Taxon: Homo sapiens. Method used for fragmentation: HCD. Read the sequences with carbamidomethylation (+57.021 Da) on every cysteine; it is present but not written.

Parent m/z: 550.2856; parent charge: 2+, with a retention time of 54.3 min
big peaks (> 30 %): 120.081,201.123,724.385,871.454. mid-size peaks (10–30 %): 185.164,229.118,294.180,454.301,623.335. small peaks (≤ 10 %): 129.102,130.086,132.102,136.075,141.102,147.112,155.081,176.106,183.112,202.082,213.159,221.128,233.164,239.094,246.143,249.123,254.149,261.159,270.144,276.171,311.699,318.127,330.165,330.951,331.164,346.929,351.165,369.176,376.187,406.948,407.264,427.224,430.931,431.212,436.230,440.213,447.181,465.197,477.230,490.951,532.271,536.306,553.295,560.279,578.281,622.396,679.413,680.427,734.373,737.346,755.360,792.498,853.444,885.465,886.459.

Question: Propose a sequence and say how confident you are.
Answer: DLFTSEIFK 99%

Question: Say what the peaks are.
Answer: imm(F) 120.081, y1-H2O 129.102, y1-NH3 130.086, y1 147.112, a2 201.123, internal FT-CO 221.128, b2 229.118, internal LF-CO 233.164, internal FT 249.123, internal LF 261.159, y2-H2O 276.171, y2 294.180, internal TSE 318.127, internal SEI 330.165, b3 376.187, y3 407.264, y7-H2O(2+) 427.224, internal TSEI 431.212, y7(2+) 436.230, internal FTSE 465.197, b4 477.230, y4 536.306, y5 623.335, y6 724.385, y7-H2O 853.444, y7 871.454